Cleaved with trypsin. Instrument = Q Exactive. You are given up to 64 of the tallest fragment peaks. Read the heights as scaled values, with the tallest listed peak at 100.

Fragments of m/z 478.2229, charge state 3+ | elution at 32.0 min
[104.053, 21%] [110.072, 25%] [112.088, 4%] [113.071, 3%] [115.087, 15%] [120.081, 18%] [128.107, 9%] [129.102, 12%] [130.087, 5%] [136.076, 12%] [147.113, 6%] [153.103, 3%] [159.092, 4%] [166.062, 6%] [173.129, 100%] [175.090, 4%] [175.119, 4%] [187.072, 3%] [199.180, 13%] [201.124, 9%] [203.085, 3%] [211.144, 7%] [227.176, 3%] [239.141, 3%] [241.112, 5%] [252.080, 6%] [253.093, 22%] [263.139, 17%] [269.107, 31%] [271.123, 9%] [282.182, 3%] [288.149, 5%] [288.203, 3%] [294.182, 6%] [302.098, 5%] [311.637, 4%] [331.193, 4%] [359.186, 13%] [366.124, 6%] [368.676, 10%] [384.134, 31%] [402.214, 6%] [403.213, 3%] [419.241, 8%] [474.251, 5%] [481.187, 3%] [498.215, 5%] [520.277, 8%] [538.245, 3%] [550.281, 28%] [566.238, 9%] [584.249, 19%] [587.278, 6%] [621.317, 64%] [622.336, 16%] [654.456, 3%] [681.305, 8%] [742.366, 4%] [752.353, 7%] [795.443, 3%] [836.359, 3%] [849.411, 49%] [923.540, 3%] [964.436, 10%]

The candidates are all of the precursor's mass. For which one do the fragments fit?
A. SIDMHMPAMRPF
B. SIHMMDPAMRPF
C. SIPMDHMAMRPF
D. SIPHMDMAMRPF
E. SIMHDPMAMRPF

E - SIMHDPMAMRPF.

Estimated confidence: confident, 99%
Peak labels:
mz,ion
263.139,y(2)
419.241,y(3)
550.281,y(4)
621.317,y(5)
752.353,y(6)
849.411,y(7)
964.436,y(8)
201.124,b(2)
584.249,b(5)
681.305,b(6)
402.214,y(3)-NH3
566.238,b(5)-H2O
173.129,a(2)
175.090,int(MA-CO)
203.085,int(MA)
241.112,int(MH-CO)
253.093,int(HD)
269.107,int(MH)
288.149,int(MR)
359.186,int(AMR)
384.134,int(MHD)
481.187,int(MHDP)
587.278,int(PMAMR)
104.053,imm(M)
110.072,imm(H)
112.088,imm(R-NH3)
120.081,imm(F)